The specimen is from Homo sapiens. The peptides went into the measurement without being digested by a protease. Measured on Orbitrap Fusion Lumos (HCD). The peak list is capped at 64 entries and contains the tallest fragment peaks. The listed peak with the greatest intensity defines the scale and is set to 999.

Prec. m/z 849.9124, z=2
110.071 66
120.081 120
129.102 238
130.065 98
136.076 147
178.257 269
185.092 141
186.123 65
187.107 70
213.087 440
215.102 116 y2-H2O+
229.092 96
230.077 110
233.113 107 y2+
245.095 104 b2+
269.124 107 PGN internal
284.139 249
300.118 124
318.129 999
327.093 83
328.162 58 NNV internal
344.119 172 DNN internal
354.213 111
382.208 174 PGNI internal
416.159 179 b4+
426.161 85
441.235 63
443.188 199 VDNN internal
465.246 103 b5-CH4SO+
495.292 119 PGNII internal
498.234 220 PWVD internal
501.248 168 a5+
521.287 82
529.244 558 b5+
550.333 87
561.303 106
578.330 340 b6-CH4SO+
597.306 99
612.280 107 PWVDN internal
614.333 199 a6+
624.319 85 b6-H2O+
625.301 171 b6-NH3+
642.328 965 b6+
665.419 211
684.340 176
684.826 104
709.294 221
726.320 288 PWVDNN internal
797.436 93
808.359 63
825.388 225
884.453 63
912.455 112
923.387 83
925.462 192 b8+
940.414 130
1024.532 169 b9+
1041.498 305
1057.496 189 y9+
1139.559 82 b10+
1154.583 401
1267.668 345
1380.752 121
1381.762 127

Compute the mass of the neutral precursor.
Using (m/z − 1.00728) × 2, the mass is 1697.810 Da.

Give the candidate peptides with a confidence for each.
{"M[+15.9949]PGNIIPWVDNNVDV": "95%"}